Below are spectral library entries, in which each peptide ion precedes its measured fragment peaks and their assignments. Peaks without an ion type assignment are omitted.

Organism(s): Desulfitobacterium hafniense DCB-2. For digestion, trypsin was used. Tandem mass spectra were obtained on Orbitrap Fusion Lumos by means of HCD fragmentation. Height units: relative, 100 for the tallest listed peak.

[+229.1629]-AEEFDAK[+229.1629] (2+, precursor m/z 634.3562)
102.0557 9 immonium E
120.0817 17 immonium F
230.1719 100 intact tag
273.2145 14 a1
301.2099 13 b1
376.2788 36 y1
402.2591 7 a2
430.2548 14 b2
447.3171 40 y2
531.3023 8 a3
559.2976 19 b3
562.3448 8 y3
678.3730 6 a4
706.3651 8 b4
709.4144 7 y4
821.3947 42 b5
838.4575 9 y5
892.4327 7 b6
967.5020 7 y6
Match confidence: very strong

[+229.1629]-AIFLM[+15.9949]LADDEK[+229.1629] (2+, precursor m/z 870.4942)
120.0816 4 immonium F
230.1718 100 intact tag
233.1666 5 int. IF-CO
261.1616 7 int. IF
273.2144 38 a1
301.2096 95 b1
376.2788 33 y1
386.2997 37 a2
414.2948 81 b2
487.3118 6 y2-H2O
505.3226 61 y2
533.3694 39 a3
561.3647 80 b3
620.3505 40 y3
646.4543 16 a4
674.4495 52 b4
735.3784 20 y4
757.4869 39 b5-CH4SO
806.4158 32 y5
821.4859 8 b5
838.4941 71 p-CH4SO^2
919.5010 27 y6
934.5712 3 b6
941.6102 10 b7-CH4SO
1002.5380 44 y7-CH4SO
1056.6373 15 b8-CH4SO
1115.6230 25 y8-CH4SO
1171.6655 16 b9-CH4SO
1262.6925 33 y9-CH4SO
1300.7089 5 b10-CH4SO
1375.7770 12 y10-CH4SO
Match confidence: very strong

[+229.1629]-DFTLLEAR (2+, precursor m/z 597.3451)
102.0559 13 immonium E
120.0819 25 immonium F
158.0938 25 y1-NH3
175.1205 49 y1
229.1315 12 y2-NH3
230.1722 100 intact tag
246.1583 89 y2
345.2005 33 b1
464.2755 9 a2
492.2703 18 b2
565.3231 8 a3
575.3077 8 b3-H2O
593.3187 53 b3
678.4084 14 a4
688.3926 11 b4-H2O
702.4197 10 y6
706.4035 68 b4
819.4883 30 b5
849.4894 38 y7
948.5316 30 b6
Match confidence: very strong

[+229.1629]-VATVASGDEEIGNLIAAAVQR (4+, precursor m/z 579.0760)
102.0558 5 immonium E
143.0827 4 int. AA
145.0619 4 int. SG
172.0730 6 int. GN
173.0571 3 int. GD
175.1203 16 y1
214.1204 6 int. AAA
217.0836 4 int. DE-CO
228.1360 4 int. NL
230.1720 10 intact tag
241.0837 4 int. EE-H2O
245.0789 9 int. DE
259.0946 7 int. EE
260.0898 9 int. SGD
285.1581 12 int. IGN
286.1533 11 y2-NH3
301.2463 5 a1
302.1008 3 int. GDE
303.1800 5 y2
329.2414 12 b1
331.1273 4 int. ASGD
374.1224 5 int. DEE
385.2224 4 y3-NH3
389.1332 5 int. SGDE
398.2431 4 int. IGNL
400.2790 17 b2
402.2493 10 y3
473.2868 23 y4
473.3323 5 a3
483.3169 19 b3-H2O
501.3275 60 b3
544.3243 35 y5
572.4019 8 a4
582.3856 12 b4-H2O
600.3964 63 b4
615.3618 100 y6
671.4340 45 b5
728.4466 39 y7
758.4663 12 b6
815.4878 5 b7
841.5314 8 y8
930.5161 15 b8
955.5754 4 y9
1012.5959 21 y10
1059.5586 6 b9
1125.6805 4 y11
1170.5919 5 b10-H2O
1188.6017 17 b10
Match confidence: very strong

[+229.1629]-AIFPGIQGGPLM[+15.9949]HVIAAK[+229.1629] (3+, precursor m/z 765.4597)
110.0718 29 immonium H
155.0822 6 int. PG
183.1501 13 int. PL-CO
186.0882 4 int. QG
209.1407 13 int. HV-CO
211.1451 4 int. PL
212.1040 6 int. GGP
230.1714 39 intact tag
237.1357 12 int. HV
243.1100 5 int. QGG
268.1670 6 int. PGI
273.2139 13 a1
285.1031 4 int. M[+15.9949]H
301.2090 36 b1
358.1816 5 int. PLM[+15.9949]
376.2781 31 y1
384.1721 4 int. M[+15.9949]HV
386.2989 13 a2
396.2267 5 int. PGIQ
414.2940 45 b2
434.2873 4 y6^2
447.3157 35 y2
518.3533 63 y3
533.3683 12 a3
561.3631 69 b3
631.4377 100 y4
715.4382 45 b5
730.5068 45 y5
800.5276 17 a6
828.5228 40 b6
867.5666 21 y6
950.6039 11 y7-CH4SO
956.5815 20 b7
1013.6033 13 b8
1053.5995 5 b9-NH3
1070.6257 54 b9
1252.7676 4 a11
1280.7632 9 b11
1363.8003 9 b12-CH4SO
Match confidence: very strong